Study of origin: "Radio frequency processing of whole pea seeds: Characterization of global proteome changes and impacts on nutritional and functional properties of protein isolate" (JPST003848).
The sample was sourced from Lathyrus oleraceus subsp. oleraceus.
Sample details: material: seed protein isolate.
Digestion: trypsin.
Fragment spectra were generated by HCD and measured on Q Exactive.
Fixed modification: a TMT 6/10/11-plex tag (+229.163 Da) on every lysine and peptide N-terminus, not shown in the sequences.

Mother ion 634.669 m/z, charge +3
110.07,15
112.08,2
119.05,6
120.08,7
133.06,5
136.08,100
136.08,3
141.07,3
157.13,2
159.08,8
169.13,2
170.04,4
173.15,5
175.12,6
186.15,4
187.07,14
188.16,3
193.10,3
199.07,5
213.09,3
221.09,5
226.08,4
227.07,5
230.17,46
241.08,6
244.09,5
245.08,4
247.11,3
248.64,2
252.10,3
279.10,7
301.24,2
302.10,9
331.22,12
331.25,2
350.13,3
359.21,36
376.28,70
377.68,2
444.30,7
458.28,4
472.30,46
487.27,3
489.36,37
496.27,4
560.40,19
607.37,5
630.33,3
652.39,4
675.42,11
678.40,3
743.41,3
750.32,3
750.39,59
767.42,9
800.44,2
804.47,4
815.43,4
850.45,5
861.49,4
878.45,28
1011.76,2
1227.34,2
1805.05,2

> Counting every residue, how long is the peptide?
12 residues long.

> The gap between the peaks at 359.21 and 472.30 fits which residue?
The spacing comes out at 113.09. That corresponds to leucine or isoleucine (L/I), residue mass 113.08.

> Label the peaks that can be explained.
y1 +K 376.28 | y2 +L 489.36 | y3 +A 560.40 | y4 +D 675.42 | y5 +E 804.47 | y6 +G 861.49 | b1 +E 359.21 | b2 +I 472.30 | b4 +YD 750.39 | b5 +Q 878.45 | a1 331.22 | a2 444.30 | a3 607.37 | a5 850.45 | internal-GE-28 159.08 | internal-GE 187.07 | internal-YG-28 193.10 | internal-YG 221.09 | internal-ED-18 227.07 | internal-DQ 244.09 | internal-ED 245.08 | internal-YD 279.10 | internal-GED 302.10 | Y immonium 136.08 | intact tag 230.17

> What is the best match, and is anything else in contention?
EIYDQYGEDALK
Confidence: highly likely, 95%
Competing matches: nothing close

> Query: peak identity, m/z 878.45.
m/z 878.45 is identified as b5, representing the first 5 residues (EIYDQ), charge 1+.